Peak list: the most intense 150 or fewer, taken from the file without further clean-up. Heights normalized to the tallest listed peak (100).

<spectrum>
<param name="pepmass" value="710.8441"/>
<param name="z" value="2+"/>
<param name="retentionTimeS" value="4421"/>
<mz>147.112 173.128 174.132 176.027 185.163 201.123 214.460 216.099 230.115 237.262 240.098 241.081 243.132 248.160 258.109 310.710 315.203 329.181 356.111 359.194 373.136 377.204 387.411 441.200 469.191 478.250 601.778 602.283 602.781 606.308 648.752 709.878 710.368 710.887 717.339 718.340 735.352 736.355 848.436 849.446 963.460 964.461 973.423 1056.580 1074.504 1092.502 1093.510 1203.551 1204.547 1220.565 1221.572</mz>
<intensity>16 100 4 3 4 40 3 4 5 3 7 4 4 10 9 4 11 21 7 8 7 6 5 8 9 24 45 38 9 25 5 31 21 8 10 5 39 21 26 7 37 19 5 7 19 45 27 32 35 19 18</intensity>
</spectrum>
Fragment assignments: 147.112 -> y1; 248.160 -> y2; 377.204 -> y3; 478.250 -> y4; 606.308 -> y5; 735.352 -> y6; 848.436 -> y7; 963.460 -> y8; 1092.502 -> y9; 1220.565 -> y10; 201.123 -> b2; 329.181 -> b3; 359.194 -> y3-H2O; 717.339 -> y6-H2O; 1074.504 -> y9-H2O; 601.778 -> y10-H2O^2; 441.200 -> b4-NH3; 173.128 -> a2; 230.115 -> int QT; 240.098 -> int QE-H2O; 243.132 -> int LE; 258.109 -> int QE; 373.136 -> int QED; 174.132 -> a2 iso1; 602.283 -> y10-H2O^2 iso1; 602.781 -> y10-H2O^2 iso2; 718.340 -> y6-H2O iso1; 736.355 -> y6 iso1; 849.446 -> y7 iso1; 964.461 -> y8 iso1; 1093.510 -> y9 iso1; 1221.572 -> y10 iso1
First choice: SIQEDLEQTETK
Chance of being right: 0.99
Alternatives: none found
Modifications: none
Chemical formula: C58H97N15O26
Monoisotopic mass: 1419.6729 Da
Precursor mass error: +0.5 ppm
Explained intensity: 77%
Bonds covered: 10 of 11
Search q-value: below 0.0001
From protein: Trigger factor (tig, Q6MH01)
Location: 270-281
Precursor neutral mass: 1419.674 Da
Order not shown by the fragments: S1-I2

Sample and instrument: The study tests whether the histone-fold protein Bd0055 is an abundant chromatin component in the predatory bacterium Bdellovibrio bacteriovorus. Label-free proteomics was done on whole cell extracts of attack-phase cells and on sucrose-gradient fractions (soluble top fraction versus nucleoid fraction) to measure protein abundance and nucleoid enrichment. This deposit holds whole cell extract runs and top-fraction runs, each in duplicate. Experimental condition: organism: Bdellovibrio bacteriovorus; material: cells; extract: whole cell extract; method: Q Exactive, HCD, 120 min gradient. Peptides were produced with trypsin as the protease. Spectra were acquired by HCD fragmentation.